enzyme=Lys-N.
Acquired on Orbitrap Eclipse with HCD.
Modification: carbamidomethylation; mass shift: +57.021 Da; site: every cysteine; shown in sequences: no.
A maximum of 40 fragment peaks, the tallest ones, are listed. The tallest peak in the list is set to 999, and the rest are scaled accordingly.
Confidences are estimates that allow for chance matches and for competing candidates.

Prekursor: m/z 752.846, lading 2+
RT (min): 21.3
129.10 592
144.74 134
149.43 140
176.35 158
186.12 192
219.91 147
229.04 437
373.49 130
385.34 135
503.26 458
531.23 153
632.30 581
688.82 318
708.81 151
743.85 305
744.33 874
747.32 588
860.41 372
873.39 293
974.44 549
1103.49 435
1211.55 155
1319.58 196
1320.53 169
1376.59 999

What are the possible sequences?
1) KGSEENLDEAREQ (high)

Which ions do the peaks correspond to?
503.26 y4; 632.30 y5; 747.32 y6; 860.41 y7; 974.44 y8; 1103.49 y9; 1319.58 y11; 1376.59 y12; 186.12 b2; 531.23 b5; 873.39 b8; 1211.55 b11-H2O; 743.85 precursor-H2O++; 744.33 precursor-NH3++

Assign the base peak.
The ion at m/z 1376.59 is y12, corresponding to the last 12 residues (GSEENLDEAREQ), charge 1+.

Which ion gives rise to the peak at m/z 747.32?
Assignment for m/z 747.32: y6, i.e. the last 6 residues (DEAREQ), charge 1+.